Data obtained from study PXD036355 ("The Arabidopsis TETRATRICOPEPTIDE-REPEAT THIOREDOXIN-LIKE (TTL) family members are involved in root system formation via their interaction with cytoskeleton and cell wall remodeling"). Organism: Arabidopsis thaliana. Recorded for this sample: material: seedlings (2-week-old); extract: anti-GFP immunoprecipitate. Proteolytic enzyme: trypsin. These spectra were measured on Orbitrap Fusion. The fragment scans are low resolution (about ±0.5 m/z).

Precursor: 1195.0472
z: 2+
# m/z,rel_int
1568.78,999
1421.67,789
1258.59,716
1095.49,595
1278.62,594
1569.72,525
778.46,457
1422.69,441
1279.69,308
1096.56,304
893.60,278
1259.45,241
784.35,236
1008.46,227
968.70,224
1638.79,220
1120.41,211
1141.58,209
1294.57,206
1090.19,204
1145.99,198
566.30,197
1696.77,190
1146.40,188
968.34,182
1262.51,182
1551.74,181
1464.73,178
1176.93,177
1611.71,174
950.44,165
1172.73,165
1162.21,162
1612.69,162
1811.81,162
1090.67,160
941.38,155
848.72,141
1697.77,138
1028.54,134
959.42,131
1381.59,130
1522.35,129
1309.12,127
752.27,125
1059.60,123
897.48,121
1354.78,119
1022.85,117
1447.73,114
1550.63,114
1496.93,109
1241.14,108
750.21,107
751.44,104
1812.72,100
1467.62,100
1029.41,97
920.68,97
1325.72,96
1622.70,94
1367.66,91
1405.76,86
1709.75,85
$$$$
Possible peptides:
* FSTLEDKFYYSDDFLVEDR | 99%
Mods: none | Molecular formula: C110H153N23O37 | Monoisotopic mass: 2388.0798 Da | Precursor error: +0.0 ppm | Intensity explained: 54% | Cleavages seen: 9 of 18
Fragment annotation:
| m/z | ion |
|---|---|
| 778.46 | y6+ |
| 893.60 | y7+ |
| 1008.46 | y8+ |
| 1095.49 | y9+ |
| 1258.59 | y10+ |
| 1421.67 | y11+ |
| 1568.78 | y12+ |
| 1696.77 | y13+ |
| 1811.81 | y14+ |
| 968.70 | b8+ |
| 1294.57 | b10+ |
| 1381.59 | b11+ |
| 1611.71 | b13+ |
| 1550.63 | y12-H2O+ |
| 1551.74 | y12-NH3+ |
| 950.44 | b8-H2O+ |
| 1096.56 | y9+ iso1 |
| 1259.45 | y10+ iso1 |
| 1422.69 | y11+ iso1 |
| 1569.72 | y12+ iso1 |
| 1612.69 | b13+ iso1 |
| 1697.77 | y13+ iso1 |
| 1812.72 | y14+ iso1 |